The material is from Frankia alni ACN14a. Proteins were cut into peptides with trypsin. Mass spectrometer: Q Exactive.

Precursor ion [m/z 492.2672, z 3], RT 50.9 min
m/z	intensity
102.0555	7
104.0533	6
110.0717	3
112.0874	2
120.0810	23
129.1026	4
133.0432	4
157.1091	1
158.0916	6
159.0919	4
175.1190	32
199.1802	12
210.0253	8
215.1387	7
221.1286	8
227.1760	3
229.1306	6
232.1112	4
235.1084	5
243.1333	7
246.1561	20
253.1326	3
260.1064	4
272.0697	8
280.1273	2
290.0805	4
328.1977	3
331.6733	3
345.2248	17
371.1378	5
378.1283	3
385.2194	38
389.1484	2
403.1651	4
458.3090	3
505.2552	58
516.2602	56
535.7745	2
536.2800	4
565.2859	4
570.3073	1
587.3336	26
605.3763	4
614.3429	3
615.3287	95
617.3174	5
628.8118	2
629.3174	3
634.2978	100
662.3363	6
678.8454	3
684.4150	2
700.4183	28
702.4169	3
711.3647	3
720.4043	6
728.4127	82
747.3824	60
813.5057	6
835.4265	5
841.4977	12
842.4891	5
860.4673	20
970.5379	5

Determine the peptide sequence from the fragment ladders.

The precursor ion (m/z 492.2672, charge 3+) has a neutral mass of 1473.780 Da.

y series (read from the C-terminus; start 19.018, water plus a proton):
y1 175.1190: +156.1012 = R
y2 246.1561: +71.0371 = A
y3 345.2248: +99.0687 = V
y4 505.2552: +160.0304 = C(+57.02)
y5 634.2978: +129.0426 = E
y6 747.3824: +113.0846 = L/I
y7 860.4673: +113.0849 = L/I
Beyond the last y ion, up to the whole peptide (MH+): 614.32 = an unread stretch

Reading the b ions from the N-terminus, with a proton (1.007) as the start:
b? 385.2194: +384.2121 = an unread stretch
b? 516.2602: +131.0408 = M
b? 615.3287: +99.0685 = V
b? 728.4127: +113.0840 = L/I
b? 841.4977: +113.0850 = L/I
b? 970.5379: +129.0402 = E

These singly charged ions give only part of the sequence: [384.2121]MVLLEC[+57.0215]VAR. L = Leu or Ile.

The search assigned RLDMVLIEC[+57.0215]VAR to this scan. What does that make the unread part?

- RLD: calculated 384.212, observed 384.2121
Peptide mass: 1473.780 Da (calculated).

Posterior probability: 99%
What each peak is: 102.0555 [imm. E], 104.0533 [imm. M], 112.0874 [imm. R-NH3], 133.0432 [imm. C(cam)], 157.1091 [y1-H2O], 158.0916 [y1-NH3], 175.1190 [y1], 199.1802 [internal LI-CO], 215.1387 [internal IE-CO], 227.1760 [internal LI], 229.1306 [y2-NH3], 232.1112 [internal C[+57.0215]V-CO], 243.1333 [internal IE], 246.1561 [y2], 253.1326 [y4^2+], 260.1064 [internal C[+57.0215]V], 272.0697 [internal EC[+57.0215]-H2O], 290.0805 [internal EC[+57.0215]], 328.1977 [y3-NH3], 345.2248 [y3], 371.1378 [internal EC[+57.0215]V-H2O], 385.2194 [b3], 389.1484 [internal EC[+57.0215]V], 403.1651 [internal IEC[+57.0215]], 505.2552 [y4], 516.2602 [b4], 587.3336 [a5], 615.3287 [b5], 634.2978 [y5], 700.4183 [a6], 728.4127 [b6], 747.3824 [y6], 813.5057 [a7], 841.4977 [b7], 860.4673 [y7], 970.5379 [b8]